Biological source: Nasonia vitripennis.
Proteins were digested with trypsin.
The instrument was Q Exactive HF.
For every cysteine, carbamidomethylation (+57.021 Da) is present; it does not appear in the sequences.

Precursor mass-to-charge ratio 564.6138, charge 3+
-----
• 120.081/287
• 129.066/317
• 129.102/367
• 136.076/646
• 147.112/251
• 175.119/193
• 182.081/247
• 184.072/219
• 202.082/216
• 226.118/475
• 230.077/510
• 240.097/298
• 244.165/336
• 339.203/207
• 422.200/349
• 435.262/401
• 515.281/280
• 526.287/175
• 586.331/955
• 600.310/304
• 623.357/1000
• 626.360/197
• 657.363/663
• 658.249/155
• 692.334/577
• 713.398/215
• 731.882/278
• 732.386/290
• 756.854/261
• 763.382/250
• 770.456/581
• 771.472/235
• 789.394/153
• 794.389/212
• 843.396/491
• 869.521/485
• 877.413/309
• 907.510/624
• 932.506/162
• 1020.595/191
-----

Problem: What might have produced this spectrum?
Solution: NDGCPQIHLAPVASGR
P(correct): 0.99

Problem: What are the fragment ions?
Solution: 623.357 y12++; 586.331 y6+; 657.363 y7+; 907.510 y9+; 770.456 y8+; 230.077 b2+; 732.386 y14++ iso1; 731.882 y14++; 202.082 a2+; 339.203 internal PQI; 175.119 y1+; 1020.595 y10+; 789.394 y15++